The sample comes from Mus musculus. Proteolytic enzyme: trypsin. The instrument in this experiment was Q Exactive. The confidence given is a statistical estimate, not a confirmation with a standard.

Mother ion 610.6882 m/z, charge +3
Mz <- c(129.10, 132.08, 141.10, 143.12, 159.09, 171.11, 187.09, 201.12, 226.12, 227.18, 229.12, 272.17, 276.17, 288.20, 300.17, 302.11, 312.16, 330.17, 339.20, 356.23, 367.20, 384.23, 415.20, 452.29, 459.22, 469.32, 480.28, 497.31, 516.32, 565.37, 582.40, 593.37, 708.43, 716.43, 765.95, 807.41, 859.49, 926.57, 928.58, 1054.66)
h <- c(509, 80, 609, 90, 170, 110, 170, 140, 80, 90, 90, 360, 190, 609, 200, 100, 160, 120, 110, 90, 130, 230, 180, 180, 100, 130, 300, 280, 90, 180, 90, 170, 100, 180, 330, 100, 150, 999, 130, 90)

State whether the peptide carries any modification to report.
No, nothing to report.

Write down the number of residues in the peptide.
Residues: 15.

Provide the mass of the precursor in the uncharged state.
It comes to 1829.043 Da, via (m/z − 1.00728) × 3.

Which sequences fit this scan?
LWDLTFKPITVIDLR (very high, 99%)

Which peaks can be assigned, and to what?
| m/z | ion |
|---|---|
| 159.09 | immonium W |
| 201.12 | internal TV |
| 229.12 | internal DL |
| 272.17 | a2+ |
| 276.17 | internal FK |
| 288.20 | y2+ |
| 300.17 | b2+ |
| 302.11 | internal WD |
| 312.16 | internal DLT-H2O |
| 330.17 | internal DLT |
| 415.20 | b3+ |
| 516.32 | y4+ |
| 708.43 | y12++ |
| 716.43 | y6+ |
| 765.95 | y13++ |
| 926.57 | y8+ |
| 1054.66 | y9+ |

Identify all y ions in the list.
y2, y4, y6, y8, y9, y12 and y13.

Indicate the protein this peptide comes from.
Echinoderm microtubule-associated protein-like 5 (Eml5, Q8BQM8), residues 261 to 275.